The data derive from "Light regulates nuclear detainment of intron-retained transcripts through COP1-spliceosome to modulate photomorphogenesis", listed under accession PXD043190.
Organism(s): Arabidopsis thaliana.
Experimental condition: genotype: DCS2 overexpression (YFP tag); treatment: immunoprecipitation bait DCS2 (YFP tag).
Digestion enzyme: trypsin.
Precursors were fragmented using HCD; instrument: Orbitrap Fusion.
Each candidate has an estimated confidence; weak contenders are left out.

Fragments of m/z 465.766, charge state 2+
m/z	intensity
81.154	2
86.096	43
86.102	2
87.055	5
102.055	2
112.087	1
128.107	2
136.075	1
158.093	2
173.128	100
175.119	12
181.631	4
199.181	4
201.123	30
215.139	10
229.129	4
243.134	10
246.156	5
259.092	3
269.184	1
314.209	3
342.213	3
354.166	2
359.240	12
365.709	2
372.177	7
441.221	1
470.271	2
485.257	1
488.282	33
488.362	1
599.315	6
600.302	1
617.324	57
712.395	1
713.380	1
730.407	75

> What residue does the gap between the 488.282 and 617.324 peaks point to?
The difference is 129.042, which corresponds to glutamate (E), residue mass 129.043.

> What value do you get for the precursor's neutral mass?
929.517 Da, obtained as 2 × (m/z − 1.00728).

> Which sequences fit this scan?
SLLEEIAR (almost certain)

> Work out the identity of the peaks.
175.119,y1
246.156,y2
359.240,y3
488.282,y4
617.324,y5
730.407,y6
365.709,y6++
201.123,b2
314.209,b3
158.093,y1-NH3
229.129,y2-NH3
342.213,y3-NH3
470.271,y4-H2O
599.315,y5-H2O
600.302,y5-NH3
712.395,y6-H2O
713.380,y6-NH3
173.128,a2
215.139,int(LE-CO)
243.134,int(LE)
259.092,int(EE)
354.166,int(LEE-H2O)
372.177,int(LEE)
86.096,L/I immonium
102.055,E immonium
112.087,R-NH3 immonium